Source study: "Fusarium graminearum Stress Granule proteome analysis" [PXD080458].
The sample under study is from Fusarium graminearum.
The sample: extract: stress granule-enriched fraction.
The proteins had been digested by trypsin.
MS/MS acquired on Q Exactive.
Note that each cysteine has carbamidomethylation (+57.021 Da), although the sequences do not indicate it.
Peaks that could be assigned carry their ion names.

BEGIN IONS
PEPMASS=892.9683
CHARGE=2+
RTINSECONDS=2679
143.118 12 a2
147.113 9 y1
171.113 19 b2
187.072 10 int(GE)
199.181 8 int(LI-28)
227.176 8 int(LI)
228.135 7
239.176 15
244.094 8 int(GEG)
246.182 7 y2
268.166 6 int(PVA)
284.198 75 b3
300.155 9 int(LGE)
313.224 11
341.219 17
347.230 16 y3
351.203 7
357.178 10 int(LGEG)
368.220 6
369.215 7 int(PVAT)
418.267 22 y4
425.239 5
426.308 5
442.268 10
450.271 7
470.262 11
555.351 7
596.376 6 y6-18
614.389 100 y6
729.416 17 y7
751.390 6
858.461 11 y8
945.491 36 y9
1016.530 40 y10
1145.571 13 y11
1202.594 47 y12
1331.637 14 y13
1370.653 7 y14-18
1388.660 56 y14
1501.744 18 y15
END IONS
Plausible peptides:
1) GLILGEGEASEDPVATVK	99%
Molecular formula: C77H129N19O29; Calculated mass: 1783.9204 Da; Error: +0.9 ppm; Bonds covered: 15 of 17; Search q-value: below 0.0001; Organism: Gibberella zeae